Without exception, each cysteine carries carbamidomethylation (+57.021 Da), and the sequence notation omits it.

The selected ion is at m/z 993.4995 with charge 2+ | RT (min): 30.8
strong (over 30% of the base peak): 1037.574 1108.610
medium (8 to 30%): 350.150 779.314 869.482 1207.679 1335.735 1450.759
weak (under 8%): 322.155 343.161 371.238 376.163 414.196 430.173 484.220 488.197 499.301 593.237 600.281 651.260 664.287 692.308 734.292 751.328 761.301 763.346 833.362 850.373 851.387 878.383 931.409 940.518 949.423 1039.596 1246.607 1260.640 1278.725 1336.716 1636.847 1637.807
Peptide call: YWWDGAVAPAPSSVQPVR (secure, 99%)
PTMs: none
Molecular formula: C93H132N24O25
Precursor mass error: +2.5 ppm
Explained intensity: 83%
Bonds covered: 11 of 17
Observed mass: 1984.984 Da
Matched peaks: 371.238 [y3], 499.301 [y4], 869.482 [y8], 940.518 [y9], 1037.574 [y10], 1108.610 [y11], 1207.679 [y12], 1278.725 [y13], 1335.735 [y14], 1450.759 [y15], 1636.847 [y16], 350.150 [b2], 651.260 [b4], 779.314 [b6], 878.383 [b7], 949.423 [b8], 761.301 [b6-H2O], 931.409 [b8-H2O], 322.155 [a2], 343.161 [internal DGAV], 430.173 [internal WDGA]

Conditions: The sample is from Myxococcus xanthus DK 1622. Recorded for this sample: strain: DK1622 background; material: cells. The protease used was trypsin. The fragmentation method was HCD, and the measurements were made on Orbitrap Exploris 480.